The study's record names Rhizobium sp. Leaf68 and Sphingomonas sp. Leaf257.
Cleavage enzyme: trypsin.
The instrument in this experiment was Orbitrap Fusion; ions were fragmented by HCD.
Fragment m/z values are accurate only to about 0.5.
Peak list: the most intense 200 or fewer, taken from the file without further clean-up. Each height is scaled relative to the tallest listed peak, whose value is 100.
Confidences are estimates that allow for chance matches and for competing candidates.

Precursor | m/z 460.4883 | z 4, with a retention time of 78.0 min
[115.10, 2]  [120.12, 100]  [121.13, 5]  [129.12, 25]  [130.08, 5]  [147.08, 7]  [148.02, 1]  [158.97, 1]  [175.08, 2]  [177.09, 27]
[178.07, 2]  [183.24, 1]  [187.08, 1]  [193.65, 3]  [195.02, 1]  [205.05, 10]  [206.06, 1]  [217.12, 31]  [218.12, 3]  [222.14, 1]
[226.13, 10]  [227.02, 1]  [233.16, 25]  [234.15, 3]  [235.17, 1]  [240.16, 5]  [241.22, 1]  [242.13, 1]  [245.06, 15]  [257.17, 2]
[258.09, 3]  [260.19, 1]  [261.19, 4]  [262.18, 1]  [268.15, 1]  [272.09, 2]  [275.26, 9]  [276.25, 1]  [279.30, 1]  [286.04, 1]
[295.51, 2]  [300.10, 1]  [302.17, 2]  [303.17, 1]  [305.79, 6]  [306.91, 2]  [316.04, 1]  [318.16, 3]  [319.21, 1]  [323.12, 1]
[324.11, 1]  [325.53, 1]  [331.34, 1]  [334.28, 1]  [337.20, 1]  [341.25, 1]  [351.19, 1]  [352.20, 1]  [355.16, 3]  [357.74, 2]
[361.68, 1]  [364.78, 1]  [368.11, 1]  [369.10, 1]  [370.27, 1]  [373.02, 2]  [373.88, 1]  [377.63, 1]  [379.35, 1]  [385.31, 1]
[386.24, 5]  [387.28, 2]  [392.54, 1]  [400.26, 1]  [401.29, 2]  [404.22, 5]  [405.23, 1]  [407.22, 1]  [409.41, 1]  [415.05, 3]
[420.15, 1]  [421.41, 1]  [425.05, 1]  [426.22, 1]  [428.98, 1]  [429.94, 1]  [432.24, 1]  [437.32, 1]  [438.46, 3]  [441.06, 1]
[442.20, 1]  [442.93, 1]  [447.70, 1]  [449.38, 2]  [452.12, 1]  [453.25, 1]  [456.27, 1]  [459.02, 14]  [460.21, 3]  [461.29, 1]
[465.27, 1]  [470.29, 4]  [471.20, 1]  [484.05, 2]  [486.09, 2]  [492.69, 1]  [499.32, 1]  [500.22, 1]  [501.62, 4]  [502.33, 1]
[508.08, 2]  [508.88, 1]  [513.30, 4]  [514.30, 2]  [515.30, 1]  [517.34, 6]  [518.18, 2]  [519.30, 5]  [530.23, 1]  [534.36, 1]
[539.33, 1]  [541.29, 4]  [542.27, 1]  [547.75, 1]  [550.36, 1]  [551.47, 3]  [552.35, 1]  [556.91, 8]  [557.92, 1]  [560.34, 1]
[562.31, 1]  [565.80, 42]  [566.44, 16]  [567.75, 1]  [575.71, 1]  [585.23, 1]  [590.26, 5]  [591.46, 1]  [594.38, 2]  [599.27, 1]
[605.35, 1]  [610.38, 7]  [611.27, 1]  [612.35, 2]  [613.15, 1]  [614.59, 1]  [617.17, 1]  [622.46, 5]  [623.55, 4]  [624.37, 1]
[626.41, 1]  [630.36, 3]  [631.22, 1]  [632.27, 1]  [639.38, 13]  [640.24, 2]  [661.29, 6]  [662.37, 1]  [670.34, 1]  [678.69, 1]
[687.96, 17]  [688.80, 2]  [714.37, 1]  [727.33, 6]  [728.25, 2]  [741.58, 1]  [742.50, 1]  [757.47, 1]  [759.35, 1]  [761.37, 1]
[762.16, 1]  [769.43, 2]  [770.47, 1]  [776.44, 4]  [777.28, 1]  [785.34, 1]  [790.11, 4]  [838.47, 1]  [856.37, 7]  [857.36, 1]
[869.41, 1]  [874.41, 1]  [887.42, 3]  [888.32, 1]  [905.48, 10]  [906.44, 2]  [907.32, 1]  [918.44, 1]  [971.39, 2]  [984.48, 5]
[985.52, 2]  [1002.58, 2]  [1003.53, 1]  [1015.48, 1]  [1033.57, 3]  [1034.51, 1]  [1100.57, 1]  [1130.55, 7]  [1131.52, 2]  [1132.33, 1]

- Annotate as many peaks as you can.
  y1 147.08 | y2 275.26 | y3 404.22 | y4 519.30 | y5 590.26 | y6 661.29 | y7 776.44 | y8 905.48 | y9 1033.57 | y9++ 517.34 | y10 1130.55 | y10++ 565.80 | y11++ 639.38 | y12++ 687.96 | y14++ 790.11 | b2 261.19 | b3 318.16 | y1-H2O 129.12 | y3-H2O 386.24 | y8-H2O 887.42 | a2 233.16 | Imm-F 120.12 | y3-H2O M+1 387.28 | y3 M+1 405.23 | y6 M+1 662.37 | y7 M+1 777.28 | y8-H2O M+1 888.32 | y8 M+1 906.44 | y9 M+1 1034.51 | y10 M+1 1131.52

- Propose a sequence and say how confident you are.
  LFGFPFPKEDAADEKK
Certainty: near certain

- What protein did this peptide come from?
  Large ribosomal subunit protein uL5 (rplE, A0A147HZW6, Sphingomonas sanguinis), residues 176 to 191.

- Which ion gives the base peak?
  The ion Imm-F gives the peak at m/z 120.12; it corresponds to the immonium ion of phenylalanine.